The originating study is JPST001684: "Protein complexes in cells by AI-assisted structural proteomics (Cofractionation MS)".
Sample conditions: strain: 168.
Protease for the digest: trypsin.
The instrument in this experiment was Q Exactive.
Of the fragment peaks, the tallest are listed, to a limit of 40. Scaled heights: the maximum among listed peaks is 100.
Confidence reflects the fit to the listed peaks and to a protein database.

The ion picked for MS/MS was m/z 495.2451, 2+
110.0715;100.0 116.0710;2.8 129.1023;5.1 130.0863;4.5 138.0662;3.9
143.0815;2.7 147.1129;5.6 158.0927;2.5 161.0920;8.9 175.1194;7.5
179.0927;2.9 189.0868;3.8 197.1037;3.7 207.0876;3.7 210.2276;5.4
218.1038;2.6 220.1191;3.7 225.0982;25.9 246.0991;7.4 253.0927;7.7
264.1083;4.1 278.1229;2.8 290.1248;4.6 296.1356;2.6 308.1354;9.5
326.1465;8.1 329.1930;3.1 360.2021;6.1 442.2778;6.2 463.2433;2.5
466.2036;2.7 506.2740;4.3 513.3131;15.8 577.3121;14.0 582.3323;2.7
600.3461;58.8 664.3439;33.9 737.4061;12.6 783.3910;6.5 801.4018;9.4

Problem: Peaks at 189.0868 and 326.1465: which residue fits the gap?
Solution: The residue matching the gap of 137.0597 is histidine (H), residue mass 137.0589.

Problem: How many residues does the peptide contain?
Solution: Number of residues: 9.

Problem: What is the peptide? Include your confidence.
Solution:
1. TSHSAIM(+15.99)AR (99%)

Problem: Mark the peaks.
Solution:
110.0715,immonium H
600.3461,y6-CH4SO
664.3439,y6
225.0982,int SH
513.3131,y5-CH4SO
577.3121,y5
737.4061,y7-CH4SO
308.1354,b3-H2O
801.4018,y7
161.0920,a2
326.1465,b3
175.1194,y1
783.3910,y7-H2O
442.2778,y4-CH4SO
506.2740,y4
189.0868,b2
197.1037,int SH-CO
207.0876,int SH-H2O
329.1930,y3-CH4SO
278.1229,int HSA-H2O
466.2036,b5-H2O
296.1356,int HSA
158.0927,y1-NH3
463.2433,precursor-CH4SO++

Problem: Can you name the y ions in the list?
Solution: y1, y4, y5, y6 and y7.

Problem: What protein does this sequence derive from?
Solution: Phosphoenolpyruvate-protein phosphotransferase (ptsI, P08838), residues 187 to 195.

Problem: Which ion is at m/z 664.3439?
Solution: m/z 664.3439 represents y6, namely the last 6 residues (SAIMAR), charge 1+.